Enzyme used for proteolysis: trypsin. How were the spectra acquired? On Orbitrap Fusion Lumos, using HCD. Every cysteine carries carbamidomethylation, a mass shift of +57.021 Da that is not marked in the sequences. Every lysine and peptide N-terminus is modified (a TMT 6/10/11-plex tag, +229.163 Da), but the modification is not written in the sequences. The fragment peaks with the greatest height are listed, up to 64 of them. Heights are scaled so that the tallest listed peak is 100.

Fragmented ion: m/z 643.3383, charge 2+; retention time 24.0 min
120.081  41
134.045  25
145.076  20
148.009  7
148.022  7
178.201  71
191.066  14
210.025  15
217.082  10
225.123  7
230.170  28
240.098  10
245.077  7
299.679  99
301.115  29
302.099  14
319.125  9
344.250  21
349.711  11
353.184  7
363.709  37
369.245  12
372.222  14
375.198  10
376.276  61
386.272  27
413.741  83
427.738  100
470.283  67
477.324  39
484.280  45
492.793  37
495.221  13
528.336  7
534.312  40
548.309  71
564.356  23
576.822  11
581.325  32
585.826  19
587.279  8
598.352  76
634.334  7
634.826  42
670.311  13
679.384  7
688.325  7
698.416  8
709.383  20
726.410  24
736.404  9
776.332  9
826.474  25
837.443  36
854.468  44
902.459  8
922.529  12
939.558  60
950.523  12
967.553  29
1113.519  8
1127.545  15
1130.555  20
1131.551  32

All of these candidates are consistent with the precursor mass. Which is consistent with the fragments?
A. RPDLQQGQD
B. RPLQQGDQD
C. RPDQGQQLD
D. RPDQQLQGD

D, which is RPDQQLQGD. The b and y ion matches total 8 for A, 3 for B, 7 for C and 14 for D.

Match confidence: near certain, 99%
Peaks accounted for: b5²⁺ (427.74), b3 (598.35), b7²⁺ (548.31), a6 (939.56), b6²⁺ (484.28), b5 (854.47), prec-NH3²⁺ (634.83), b4²⁺ (363.71), b5-NH3 (837.44), b3-NH3 (581.33), b6 (967.55), y3-H2O (301.12), intact tag (230.17), b1 (386.27), y1 (134.05), a5 (826.47), b4 (726.41), b4-NH3 (709.38), y3-NH3 (302.10), y2 (191.07), y6-H2O (670.31), b6-NH3 (950.52), b8²⁺ (576.82), y3 (319.13), a4 (698.42), y6 (688.33), prec-H2O²⁺ (634.33)